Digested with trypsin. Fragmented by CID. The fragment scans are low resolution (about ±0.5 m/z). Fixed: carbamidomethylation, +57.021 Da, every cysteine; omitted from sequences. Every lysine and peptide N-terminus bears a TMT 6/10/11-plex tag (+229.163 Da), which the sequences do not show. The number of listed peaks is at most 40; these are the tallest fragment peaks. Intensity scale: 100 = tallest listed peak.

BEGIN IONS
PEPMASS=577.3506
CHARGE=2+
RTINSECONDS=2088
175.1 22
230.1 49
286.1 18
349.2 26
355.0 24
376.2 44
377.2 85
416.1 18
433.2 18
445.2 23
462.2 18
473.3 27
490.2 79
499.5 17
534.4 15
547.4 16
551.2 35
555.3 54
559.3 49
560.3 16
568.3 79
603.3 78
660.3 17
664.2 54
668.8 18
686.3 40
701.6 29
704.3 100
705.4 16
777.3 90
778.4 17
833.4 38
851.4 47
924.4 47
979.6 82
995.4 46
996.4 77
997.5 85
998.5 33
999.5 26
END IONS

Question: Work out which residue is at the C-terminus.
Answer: Arginine, symbol R.

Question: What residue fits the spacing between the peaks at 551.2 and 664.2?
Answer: A gap of 113.0 fits leucine or isoleucine (L/I), residue mass 113.1.

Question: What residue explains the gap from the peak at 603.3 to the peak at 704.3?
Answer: Taking the difference yields 101.0, in agreement with threonine (T), residue mass 101.0.

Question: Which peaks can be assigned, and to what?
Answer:
175.1  y1+ +R
551.2  y4+ +TFQ
664.2  y5+ +L
777.3  y6+ +L
377.2  b1+ +F
490.2  b2+ +L
603.3  b3+ +L
704.3  b4+ +T
851.4  b5+ +F
979.6  b6+ +Q
286.1  y2-NH3+
433.2  y3-NH3+
833.4  b5-H2O+
349.2  a1+
462.2  a2+
568.3  precursor-H2O++
705.4  b4+ 13C
778.4  y6+ 13C

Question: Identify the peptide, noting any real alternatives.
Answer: {"FLLTFQR": 0.99}

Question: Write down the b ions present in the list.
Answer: b1, b2, b3, b4, b5 and b6.

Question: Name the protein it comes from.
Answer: Adenylate cyclase type 6 (ADCY6, O43306), residues 648 to 654.

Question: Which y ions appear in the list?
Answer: y1, y4, y5 and y6.